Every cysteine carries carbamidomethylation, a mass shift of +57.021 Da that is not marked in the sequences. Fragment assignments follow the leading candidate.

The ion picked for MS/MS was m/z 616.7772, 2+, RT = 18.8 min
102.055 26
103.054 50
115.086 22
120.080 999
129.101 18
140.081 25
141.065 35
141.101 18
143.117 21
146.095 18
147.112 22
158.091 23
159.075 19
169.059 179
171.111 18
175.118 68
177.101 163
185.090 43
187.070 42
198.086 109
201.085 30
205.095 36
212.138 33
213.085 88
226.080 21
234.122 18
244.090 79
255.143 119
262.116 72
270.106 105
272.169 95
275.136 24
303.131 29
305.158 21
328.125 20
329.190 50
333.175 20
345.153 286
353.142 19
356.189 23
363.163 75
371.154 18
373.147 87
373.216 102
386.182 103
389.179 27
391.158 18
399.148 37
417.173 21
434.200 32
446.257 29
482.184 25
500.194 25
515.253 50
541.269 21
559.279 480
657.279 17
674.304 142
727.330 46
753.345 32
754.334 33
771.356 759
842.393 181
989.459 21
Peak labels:
  120.080 imm. F
  771.356 y7
  559.279 y5
  842.393 y8
  169.059 b2-H2O
  177.101 internal GF-CO
  674.304 y6
  255.143 y2-NH3
  270.106 internal PDG
  386.182 y7++
  373.216 y3
  272.169 y2
  213.085 internal PD
  373.147 b4-H2O
  244.090 b3
  363.163 a4
  262.116 internal GGF
  175.118 y1
  185.090 internal PD-CO
  187.070 b2
  399.148 internal PDGE
  205.095 internal GF
  754.334 y7-NH3
  753.345 y7-H2O
  102.055 a1
  500.194 internal PDGET
  158.091 y1-NH3
  356.189 y3-NH3
  226.080 b3-H2O
  541.269 y5-H2O
  989.459 y9
  159.075 a2
  391.158 b4
  657.279 y6-NH3
Best hit: EGGFAPDGETPR
Confidence: 0.99
Other contenders: none in contention
Chemical formula: C52H77N15O20
Monoisotopic mass: 1231.5469 Da
Precursor mass error: -5.7 ppm
Matched intensity: 79%
Cleavages seen: 9 of 11
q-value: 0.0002
Protein match: Small ribosomal subunit protein uS4 (rpsD, Q9KXP5)
Species: Streptomyces coelicolor

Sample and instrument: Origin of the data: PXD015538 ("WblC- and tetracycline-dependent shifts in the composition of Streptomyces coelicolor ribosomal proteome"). Derived from Streptomyces coelicolor A3(2). The sample: strain: A3(2); material: 70S ribosome fraction; genotype: wild type; treatment: untreated. The proteins had been digested by trypsin. The instrument was Q Exactive, and the fragmentation method was HCD.